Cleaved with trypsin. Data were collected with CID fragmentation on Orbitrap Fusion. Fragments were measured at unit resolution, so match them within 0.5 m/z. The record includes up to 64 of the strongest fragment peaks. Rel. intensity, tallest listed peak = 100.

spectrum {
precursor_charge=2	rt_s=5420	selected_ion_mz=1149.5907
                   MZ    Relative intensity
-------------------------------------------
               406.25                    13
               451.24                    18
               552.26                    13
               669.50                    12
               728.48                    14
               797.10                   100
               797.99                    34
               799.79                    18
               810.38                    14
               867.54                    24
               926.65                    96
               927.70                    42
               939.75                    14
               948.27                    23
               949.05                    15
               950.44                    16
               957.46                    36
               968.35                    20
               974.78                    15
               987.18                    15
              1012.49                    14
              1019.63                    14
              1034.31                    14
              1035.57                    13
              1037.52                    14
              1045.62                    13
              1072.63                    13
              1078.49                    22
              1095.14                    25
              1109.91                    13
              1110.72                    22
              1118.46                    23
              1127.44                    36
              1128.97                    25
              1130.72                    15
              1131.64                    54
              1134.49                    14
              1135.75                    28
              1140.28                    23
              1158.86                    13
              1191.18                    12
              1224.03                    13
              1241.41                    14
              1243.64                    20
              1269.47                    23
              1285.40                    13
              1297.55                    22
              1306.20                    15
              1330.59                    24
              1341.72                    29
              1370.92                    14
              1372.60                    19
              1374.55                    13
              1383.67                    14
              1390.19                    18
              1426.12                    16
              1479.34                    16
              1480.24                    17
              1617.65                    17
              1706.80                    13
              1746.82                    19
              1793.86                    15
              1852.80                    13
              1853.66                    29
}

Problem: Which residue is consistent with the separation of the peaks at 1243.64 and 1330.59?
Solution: Peak-to-peak difference 86.95; matches serine (S), residue mass 87.03.

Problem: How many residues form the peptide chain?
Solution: Peptide length = 16 residues.

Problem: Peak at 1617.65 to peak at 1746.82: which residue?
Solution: Difference 129.17, in line with glutamate (E) (residue mass 129.04).

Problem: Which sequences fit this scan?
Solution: [TMTpro]-TVSTSSTSGNDFEETK[TMTpro]
How sure: 0.99

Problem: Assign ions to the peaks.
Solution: b1+ at 406.25; y1+ at 451.24; y2+ at 552.26; y4+ at 810.38; b6+ at 867.54; b7-H2O+ at 950.44; y5+ at 957.46; b7+ at 968.35; b8-H2O+ at 1037.52; y6+ at 1072.63; y8+ at 1243.64; y9+ at 1330.59; b11+ at 1341.72; b13+ at 1617.65; y13+ at 1706.80; b14+ at 1746.82; y14+ at 1793.86

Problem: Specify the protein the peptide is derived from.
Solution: Protein Shroom3 (SHROOM3, Q8TF72), residues 814 to 829.